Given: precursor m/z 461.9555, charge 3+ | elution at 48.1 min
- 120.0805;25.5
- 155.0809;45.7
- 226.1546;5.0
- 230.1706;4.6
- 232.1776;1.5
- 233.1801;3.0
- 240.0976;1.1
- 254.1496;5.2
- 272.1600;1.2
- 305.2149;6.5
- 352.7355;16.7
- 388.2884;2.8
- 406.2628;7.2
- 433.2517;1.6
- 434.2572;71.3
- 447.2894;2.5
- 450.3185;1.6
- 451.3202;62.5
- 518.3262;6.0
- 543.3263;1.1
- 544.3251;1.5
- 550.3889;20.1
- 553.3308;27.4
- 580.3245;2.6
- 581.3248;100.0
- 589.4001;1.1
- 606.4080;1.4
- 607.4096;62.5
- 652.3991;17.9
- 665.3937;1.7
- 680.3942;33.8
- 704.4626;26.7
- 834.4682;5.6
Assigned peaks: 451.3202 = y1, 550.3889 = y2, 607.4096 = y3, 704.4626 = y4, 352.7355 = y4++, 434.2572 = b1, 581.3248 = b2, 680.3942 = b3, 834.4682 = b5, 589.4001 = y3-H2O, 406.2628 = a1, 553.3308 = a2, 652.3991 = a3, 155.0809 = int PG, 254.1496 = int VPG, 120.0805 = immonium F, 305.2149 = whole tag
Candidates:
* [+304.2071]-EFVPGVK[+304.2071] - 0.99
Modified residues: a TMTpro tag on the N-terminus and a TMTpro tag on K7
Molecular formula: C53[13C]14H108N10[15N]4O16
Mass error: +2.0 ppm
Matched intensity: 93%
Neutral mass: 1382.845 Da
Residues the ladder does not order: none

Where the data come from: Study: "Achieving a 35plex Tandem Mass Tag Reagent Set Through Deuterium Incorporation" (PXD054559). Derived from Homo sapiens. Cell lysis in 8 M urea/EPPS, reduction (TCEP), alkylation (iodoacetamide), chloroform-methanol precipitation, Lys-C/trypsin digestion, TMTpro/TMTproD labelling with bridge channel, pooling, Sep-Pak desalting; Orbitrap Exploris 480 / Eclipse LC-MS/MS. The digesting enzyme was trypsin. Precursors were fragmented using HCD.